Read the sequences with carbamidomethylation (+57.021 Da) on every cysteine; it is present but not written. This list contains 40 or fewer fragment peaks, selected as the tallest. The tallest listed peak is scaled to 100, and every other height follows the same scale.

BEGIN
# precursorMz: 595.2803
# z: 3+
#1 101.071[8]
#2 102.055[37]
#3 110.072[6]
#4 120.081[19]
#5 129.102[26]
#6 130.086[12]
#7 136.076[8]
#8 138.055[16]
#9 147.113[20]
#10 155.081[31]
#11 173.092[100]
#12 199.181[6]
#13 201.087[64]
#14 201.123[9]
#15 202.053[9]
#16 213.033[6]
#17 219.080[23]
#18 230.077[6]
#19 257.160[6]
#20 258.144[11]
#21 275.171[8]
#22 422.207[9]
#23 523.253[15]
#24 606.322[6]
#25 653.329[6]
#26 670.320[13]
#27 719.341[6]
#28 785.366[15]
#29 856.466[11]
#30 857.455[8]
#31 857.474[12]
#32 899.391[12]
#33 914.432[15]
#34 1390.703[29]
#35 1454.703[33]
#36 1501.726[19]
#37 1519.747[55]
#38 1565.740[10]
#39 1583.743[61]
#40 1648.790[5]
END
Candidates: {"AEEGQRTINDFTM[Oxidation]QK": "near certain"}
Mods: oxidation on M13; Elemental formula: C73H118N22O28S; Precursor mass error: -0.9 ppm; Explained intensity: 74%; Cleavages seen: 8 of 14; Precursor neutral mass: 1782.819 Da
Peak labels:
* 173.092 = a2
* 201.087 = b2
* 1583.743 = y13
* 1519.747 = y13-CH4SO
* 102.055 = imm. E
* 1454.703 = y12
* 1390.703 = y12-CH4SO
* 129.102 = y1-H2O
* 147.113 = y1
* 120.081 = imm. F
* 523.253 = y4
* 670.320 = y5
* 130.086 = y1-NH3
* 899.391 = y7
* 258.144 = y2-NH3
* 1565.740 = y13-H2O
* 422.207 = y3
* 275.171 = y2
* 101.071 = imm. Q
* 257.160 = y2-H2O
* 606.322 = y5-CH4SO
* 719.341 = y12-NH3^2+
* 230.077 = int ND
* 1648.790 = y14-CH4SO

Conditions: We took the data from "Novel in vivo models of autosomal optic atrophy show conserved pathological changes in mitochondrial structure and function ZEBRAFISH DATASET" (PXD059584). The sample under study is from Danio rerio. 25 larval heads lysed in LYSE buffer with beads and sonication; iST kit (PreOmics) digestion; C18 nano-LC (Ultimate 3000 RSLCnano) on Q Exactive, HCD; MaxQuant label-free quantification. The sample: material: larval heads. Proteins were cut into peptides with trypsin. The mass spectrometer was Q Exactive. Where isotope peaks gave a fragment's charge, it was converted to its singly charged m/z.